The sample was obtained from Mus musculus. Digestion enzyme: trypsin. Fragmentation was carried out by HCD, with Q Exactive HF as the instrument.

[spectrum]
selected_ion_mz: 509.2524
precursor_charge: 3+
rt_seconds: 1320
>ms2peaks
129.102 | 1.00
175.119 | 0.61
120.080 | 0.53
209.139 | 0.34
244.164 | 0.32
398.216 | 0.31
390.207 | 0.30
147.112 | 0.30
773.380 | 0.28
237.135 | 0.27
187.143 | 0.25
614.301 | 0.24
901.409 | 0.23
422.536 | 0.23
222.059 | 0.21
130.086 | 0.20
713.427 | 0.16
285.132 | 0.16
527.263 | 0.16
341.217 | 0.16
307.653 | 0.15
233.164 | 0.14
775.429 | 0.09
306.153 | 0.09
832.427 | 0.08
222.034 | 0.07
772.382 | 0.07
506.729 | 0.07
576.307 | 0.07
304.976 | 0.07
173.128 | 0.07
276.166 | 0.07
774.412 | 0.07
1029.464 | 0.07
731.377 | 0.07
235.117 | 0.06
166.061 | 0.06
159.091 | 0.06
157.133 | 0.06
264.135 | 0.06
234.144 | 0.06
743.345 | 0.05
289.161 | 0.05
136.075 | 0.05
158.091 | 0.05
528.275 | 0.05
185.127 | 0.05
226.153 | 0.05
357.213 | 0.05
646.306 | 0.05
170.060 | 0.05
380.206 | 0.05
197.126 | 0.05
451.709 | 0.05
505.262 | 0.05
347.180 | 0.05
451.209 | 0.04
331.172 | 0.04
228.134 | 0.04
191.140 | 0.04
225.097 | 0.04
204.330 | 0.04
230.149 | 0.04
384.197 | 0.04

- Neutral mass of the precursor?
  M = (m/z − 1.00728) × 3 = 1524.735 Da.

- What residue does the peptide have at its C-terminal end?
  Arginine, R.

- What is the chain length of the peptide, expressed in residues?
  Peptide length = 13 residues.

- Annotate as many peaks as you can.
  y1	175.119
y2	276.166
y3	390.207
y4	527.263
y4 2+	264.135
y5	614.301
y5 2+	307.653
y6	743.345
y8	901.409
y8 2+	451.209
y9	1029.464
y11 3+	422.536
b3	398.216
y1-NH3	158.091
y9-NH3 2+	506.729
b3-H2O	380.206
a2	233.164
immonium F	120.080
y8 2+ 13C	451.709

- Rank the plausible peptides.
  LFHVQGTESHNTR
ID confidence: 0.99
Competing matches: nothing close